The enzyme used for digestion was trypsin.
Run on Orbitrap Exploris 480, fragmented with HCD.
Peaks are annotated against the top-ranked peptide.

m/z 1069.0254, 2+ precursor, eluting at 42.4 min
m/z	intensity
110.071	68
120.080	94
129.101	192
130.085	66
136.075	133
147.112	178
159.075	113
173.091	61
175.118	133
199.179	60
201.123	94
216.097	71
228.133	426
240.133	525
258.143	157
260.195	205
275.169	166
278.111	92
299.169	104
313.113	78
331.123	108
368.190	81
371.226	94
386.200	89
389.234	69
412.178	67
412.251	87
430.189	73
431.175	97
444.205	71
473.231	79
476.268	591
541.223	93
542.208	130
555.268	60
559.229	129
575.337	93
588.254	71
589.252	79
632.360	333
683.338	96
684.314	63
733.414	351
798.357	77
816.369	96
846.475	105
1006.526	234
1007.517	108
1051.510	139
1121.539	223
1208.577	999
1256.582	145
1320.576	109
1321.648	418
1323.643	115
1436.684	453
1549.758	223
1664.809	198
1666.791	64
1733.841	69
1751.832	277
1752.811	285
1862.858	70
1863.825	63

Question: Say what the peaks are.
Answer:
y_1	147.11
y_2	260.20
y_3	389.23
y_4	476.27
y_5	575.34
y_6	632.36
y_7	733.41
y_8	846.48
y_9	1006.53
y_10	1121.54
y_11	1208.58
y_12	1321.65
y_13	1436.68
y_14	1549.76
y_15	1664.81
y_16	1751.83
b_2	159.08
b_3	258.14
b_4	386.20
b_5	473.23
b_6	588.25
b_8	816.37
y_1-H2O	129.10
y_1-NH3	130.09
y_3-H2O	371.23
y_16-H2O	1733.84
y_17-NH3	1862.86
b_3-H2O	240.13
b_4-H2O	368.19
b_7-H2O	683.34
b_7-NH3	684.31
b_8-H2O	798.36
internal TV	201.12
internal QS	216.10
internal VQ	228.13
internal QSD-H2O	313.11
internal QSD	331.12
internal VQSD	430.19
internal SDLD	431.18
internal QSDL	444.21

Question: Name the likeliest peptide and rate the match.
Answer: GTVQSDLDISDC(cam)ITGVSELK
Confidence: 99%

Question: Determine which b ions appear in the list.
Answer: b2, b3, b4, b5, b6 and b8.

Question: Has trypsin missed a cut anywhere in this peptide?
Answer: No missed sites.

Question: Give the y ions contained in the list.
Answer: y1, y2, y3, y4, y5, y6, y7, y8, y9, y10, y11, y12, y13, y14, y15 and y16.